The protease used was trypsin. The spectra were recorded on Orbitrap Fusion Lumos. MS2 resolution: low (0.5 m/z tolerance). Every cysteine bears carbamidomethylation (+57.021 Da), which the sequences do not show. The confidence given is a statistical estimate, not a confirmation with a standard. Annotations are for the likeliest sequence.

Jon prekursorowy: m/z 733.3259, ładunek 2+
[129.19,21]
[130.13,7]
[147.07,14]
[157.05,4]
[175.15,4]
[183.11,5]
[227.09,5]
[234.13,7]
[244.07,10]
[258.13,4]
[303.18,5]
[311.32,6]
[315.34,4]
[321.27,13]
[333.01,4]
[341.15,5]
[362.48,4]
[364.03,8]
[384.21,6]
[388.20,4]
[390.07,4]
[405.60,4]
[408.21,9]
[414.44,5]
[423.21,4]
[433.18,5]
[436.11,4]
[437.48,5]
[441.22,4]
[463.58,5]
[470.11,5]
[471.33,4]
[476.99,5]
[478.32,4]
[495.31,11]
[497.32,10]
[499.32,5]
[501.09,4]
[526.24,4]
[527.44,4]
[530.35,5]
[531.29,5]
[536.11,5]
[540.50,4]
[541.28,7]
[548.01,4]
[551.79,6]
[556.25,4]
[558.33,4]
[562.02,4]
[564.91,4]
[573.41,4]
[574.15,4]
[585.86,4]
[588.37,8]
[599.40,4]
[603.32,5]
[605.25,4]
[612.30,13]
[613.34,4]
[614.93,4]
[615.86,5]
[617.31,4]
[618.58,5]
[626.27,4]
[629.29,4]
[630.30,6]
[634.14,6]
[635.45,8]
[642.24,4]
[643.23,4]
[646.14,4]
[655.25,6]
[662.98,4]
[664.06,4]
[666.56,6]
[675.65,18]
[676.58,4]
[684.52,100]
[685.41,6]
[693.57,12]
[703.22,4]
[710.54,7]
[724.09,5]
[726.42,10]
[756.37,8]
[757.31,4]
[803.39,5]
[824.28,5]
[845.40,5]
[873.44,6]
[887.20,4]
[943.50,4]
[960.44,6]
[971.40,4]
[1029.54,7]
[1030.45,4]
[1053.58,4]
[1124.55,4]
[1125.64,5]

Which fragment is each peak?
y1 at 147.07, y2 at 234.13, y3 at 321.27, y4 at 408.21, y5 at 495.31, y6 at 642.24, y7 at 756.37, b2 at 244.07, b7 at 824.28, b8 at 971.40, y1-H2O at 129.19, y3-H2O at 303.18, y10-H3PO4 at 1053.58, y11-H3PO4 at 1124.55, b2-NH3 at 227.09, b4-H3PO4 at 384.21, b5-H3PO4 at 497.32, b6-H3PO4 at 612.30, b7-H3PO4 at 726.42, b8-H3PO4 at 873.44, b9-H3PO4 at 960.44, precursor-H3PO4++ at 684.52, b6-H3PO4 isotope at 613.34, y7 isotope at 757.31

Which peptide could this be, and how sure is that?
SRAS[+79.9663]LDNFSSSSK
Match confidence: 99%

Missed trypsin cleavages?
The missed-cleavage count is 1, with no cut after R2.

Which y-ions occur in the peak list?
y1, y2, y3, y4, y5, y6 and y7.

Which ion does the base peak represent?
The ion precursor-H3PO4++ accounts for m/z 684.52: the whole peptide after loss of phosphoric acid.

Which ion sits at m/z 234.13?
m/z 234.13 is due to y2, that is, the last 2 residues (SK), charge 1+.